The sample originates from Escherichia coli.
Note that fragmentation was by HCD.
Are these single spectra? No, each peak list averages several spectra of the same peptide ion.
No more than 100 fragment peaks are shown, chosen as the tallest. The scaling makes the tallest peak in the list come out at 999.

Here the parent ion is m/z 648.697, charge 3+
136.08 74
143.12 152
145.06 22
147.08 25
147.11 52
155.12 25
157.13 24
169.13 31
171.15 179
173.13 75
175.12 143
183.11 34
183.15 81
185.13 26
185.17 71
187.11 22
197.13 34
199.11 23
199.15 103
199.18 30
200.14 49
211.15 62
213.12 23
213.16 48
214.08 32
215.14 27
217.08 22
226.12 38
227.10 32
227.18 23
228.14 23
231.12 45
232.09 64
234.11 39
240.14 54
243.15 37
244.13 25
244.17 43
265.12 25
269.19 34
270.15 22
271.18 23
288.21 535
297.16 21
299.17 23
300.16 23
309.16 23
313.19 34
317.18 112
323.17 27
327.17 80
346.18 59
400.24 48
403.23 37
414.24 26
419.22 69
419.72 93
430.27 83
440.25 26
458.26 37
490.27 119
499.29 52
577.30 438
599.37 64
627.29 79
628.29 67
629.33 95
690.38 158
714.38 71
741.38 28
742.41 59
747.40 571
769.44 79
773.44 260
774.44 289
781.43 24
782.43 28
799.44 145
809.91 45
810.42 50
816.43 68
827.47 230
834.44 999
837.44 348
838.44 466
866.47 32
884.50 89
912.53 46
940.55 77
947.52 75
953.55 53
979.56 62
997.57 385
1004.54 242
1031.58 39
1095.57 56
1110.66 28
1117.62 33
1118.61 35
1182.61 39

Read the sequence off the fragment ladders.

The precursor ion at m/z 648.697 carries charge 3+, so its neutral mass is 1943.069 Da.

y-ion series, C-terminus onward, starting at 19.018 (water plus a proton):
y1 175.12: +156.10 = R
y2 288.21: +113.09 = L/I
y3 403.23: +115.02 = D
y4 490.27: +87.04 = S
y5 577.30: +87.03 = S
y6 690.38: +113.08 = L/I
y7 747.40: +57.02 = G
y8 834.44: +87.04 = S
y9 947.52: +113.08 = L/I
y10 1004.54: +57.02 = G
y11 1117.62: +113.08 = L/I
Between the last y ion and the whole peptide (MH+): 826.46 = a gap (residues unknown)

Series: b; read from: N-terminus; start: a proton (1.007):
b2 199.15: +198.14 = possibly V + V
b3 313.19: +114.04 = N
b(n) 714.38: +401.19 = a gap (residues unknown)
b(n) 827.47: +113.09 = L/I
b(n) 940.55: +113.08 = L/I
b(n) 997.57: +57.02 = G
b(n) 1110.66: +113.09 = L/I

These singly charged ions give only part of the sequence: [198.14]N[401.19]LLGLSGLSSDLR. Any L could be I.

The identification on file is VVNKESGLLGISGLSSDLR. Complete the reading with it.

VV weighs 198.137, for the gap of 198.14.
KESG weighs 401.191, for the gap of 401.19.
Calculated mass 1943.069 Da; observed 1943.069 Da.

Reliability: very high, 99%
Marked peaks:
175.12,y1
288.21,y2
403.23,y3
490.27,y4
577.30,y5
690.38,y6
747.40,y7
834.44,y8
947.52,y9
1004.54,y10
1117.62,y11
199.15,b2
313.19,b3
714.38,b7
827.47,b8
414.24,b8++
940.55,b9
997.57,b10
499.29,b10++
1110.66,b11
271.18,y2-NH3
979.56,b10-H2O
171.15,a2
145.06,int. SG
199.18,int. LL-CO
217.08,int. ES
227.18,int. LL
243.15,int. NK
1118.61,y11 M+1